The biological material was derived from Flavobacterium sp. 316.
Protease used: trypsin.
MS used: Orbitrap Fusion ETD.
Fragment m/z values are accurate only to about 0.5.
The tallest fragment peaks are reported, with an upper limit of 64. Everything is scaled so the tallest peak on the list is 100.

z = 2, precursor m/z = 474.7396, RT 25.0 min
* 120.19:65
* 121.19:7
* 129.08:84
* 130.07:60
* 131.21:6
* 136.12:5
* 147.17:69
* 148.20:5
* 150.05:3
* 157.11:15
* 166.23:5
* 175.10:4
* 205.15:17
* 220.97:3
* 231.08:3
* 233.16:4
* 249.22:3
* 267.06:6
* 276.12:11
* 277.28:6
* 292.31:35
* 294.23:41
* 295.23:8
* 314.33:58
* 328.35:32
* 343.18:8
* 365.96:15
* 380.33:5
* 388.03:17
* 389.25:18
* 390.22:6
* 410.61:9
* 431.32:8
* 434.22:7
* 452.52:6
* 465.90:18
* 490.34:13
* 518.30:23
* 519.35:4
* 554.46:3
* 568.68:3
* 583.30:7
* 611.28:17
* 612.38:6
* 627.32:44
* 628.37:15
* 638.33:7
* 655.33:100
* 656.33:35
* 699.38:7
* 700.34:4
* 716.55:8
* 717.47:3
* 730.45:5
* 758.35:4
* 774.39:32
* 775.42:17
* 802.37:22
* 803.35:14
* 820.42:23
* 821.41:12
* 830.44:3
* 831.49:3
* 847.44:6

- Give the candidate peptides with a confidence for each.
  TMREHFK
Chance of being right: 99%

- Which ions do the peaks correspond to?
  {"imm F": 120.19, "y(1)-H2O": 129.08, "y(1)": 147.17, "a(2)": 205.15, "b(2)": 233.16, "y(2)-H2O": 276.12, "y(2)": 294.23, "b(5)++": 328.35, "b(3)": 389.25, "b(3) isotope": 390.22, "y(3)": 431.32, "precursor-H2O++": 465.90, "b(4)": 518.30, "b(4) isotope": 519.35, "b(5)-NH3": 638.33, "b(5)": 655.33, "b(5) isotope": 656.33, "y(5)-NH3": 699.38, "y(5)-NH3 isotope": 700.34, "y(5)": 716.55, "y(5) isotope": 717.47, "b(6)": 802.37, "b(6) isotope": 803.35, "y(6)-NH3": 830.44, "y(6)": 847.44}

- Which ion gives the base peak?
  m/z 655.33 represents b(5), namely the first 5 residues (TMREH), charge 1+.

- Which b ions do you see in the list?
  b2, b3, b4, b5 and b6.

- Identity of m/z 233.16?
  Peak m/z 233.16 -> b(2): the first 2 residues (TM), charge 1+.